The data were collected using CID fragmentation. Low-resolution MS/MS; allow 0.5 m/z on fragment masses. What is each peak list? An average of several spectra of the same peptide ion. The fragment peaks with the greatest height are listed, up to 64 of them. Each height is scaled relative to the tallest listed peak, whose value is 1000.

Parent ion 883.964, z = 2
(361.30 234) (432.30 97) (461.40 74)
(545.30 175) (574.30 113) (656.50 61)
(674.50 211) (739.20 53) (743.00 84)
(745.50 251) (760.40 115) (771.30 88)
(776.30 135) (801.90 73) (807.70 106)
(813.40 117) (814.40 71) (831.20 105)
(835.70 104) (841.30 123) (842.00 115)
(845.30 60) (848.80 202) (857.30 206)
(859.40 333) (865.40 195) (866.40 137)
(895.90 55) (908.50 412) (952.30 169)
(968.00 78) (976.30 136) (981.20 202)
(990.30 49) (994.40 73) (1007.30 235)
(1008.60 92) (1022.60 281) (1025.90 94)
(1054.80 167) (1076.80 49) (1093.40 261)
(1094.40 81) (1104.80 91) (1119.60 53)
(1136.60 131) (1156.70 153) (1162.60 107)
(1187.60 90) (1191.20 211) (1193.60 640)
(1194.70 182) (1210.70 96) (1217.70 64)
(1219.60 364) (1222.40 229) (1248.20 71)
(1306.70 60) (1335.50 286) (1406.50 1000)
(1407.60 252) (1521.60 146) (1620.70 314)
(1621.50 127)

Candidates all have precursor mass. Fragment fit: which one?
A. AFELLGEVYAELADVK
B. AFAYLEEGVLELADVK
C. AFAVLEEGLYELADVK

Answer: A
For the b and y ions, the match counts are 22 for A, 12 for B and 15 for C.

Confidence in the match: high
Annotated peaks: 1406.50 -> b13 | 1193.60 -> y11 | 908.50 -> y8 | 859.40 -> b8 | 1620.70 -> b15 | 1335.50 -> b12 | 1022.60 -> b9 | 1093.40 -> b10 | 1407.60 -> b13 isotope | 745.50 -> y7 | 1007.30 -> y9 | 361.30 -> y3 | 1222.40 -> b11 | 674.50 -> y6 | 1194.70 -> y11 isotope | 545.30 -> y5 | 1521.60 -> b14 | 1136.60 -> y10 | 1621.50 -> b15 isotope | 841.30 -> b8-H2O | 760.40 -> b7 | 574.30 -> b5 | 432.30 -> y4 | 1094.40 -> b10 isotope | 461.40 -> b4 | 994.40 -> a9 | 656.50 -> y6-H2O | 1306.70 -> y12 | 1119.60 -> y10-NH3 | 990.30 -> y9-NH3